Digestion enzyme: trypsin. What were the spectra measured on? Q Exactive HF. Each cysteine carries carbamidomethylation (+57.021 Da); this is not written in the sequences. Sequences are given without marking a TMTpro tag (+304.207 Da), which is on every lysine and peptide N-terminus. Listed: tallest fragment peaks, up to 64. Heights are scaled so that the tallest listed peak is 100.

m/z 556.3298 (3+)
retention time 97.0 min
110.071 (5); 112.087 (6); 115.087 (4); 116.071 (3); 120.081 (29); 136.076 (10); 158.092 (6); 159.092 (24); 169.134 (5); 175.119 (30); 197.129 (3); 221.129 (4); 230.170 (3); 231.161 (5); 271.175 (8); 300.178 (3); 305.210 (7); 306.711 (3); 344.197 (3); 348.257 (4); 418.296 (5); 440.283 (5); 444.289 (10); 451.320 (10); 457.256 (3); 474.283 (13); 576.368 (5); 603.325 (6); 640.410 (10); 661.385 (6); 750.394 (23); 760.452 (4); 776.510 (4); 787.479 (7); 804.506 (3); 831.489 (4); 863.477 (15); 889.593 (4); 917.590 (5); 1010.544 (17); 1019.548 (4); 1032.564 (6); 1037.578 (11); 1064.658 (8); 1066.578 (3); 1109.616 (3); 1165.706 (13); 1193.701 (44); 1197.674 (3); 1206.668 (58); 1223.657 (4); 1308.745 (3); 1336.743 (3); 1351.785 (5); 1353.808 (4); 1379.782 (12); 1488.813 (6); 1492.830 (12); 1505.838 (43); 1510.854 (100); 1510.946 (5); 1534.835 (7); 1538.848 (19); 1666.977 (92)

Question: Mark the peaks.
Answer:
175.119  y1
474.283  y3
603.325  y4
750.394  y5
863.477  y6
1010.544  y7
1109.616  y8
1206.668  y9
231.161  b1++
804.506  b4
917.590  b5
1064.658  b6
1193.701  b7
1379.782  b8
158.092  y1-NH3
271.175  y2-NH3
457.256  y3-NH3
640.410  b3-NH3
787.479  b4-NH3
776.510  a4
889.593  a5
1165.706  a7
1351.785  a8
1666.977  prec
169.134  int(PV-CO)
197.129  int(PV)
344.197  int(PVF)
112.087  imm R-NH3
120.081  imm F
159.092  imm W

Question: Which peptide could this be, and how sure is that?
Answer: RPVFIFEWLR - 99%

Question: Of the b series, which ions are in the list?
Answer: b1, b4, b5, b6, b7 and b8.

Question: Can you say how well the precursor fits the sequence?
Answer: Since the calculated m/z is 556.3299, the error works out to -0.2 ppm.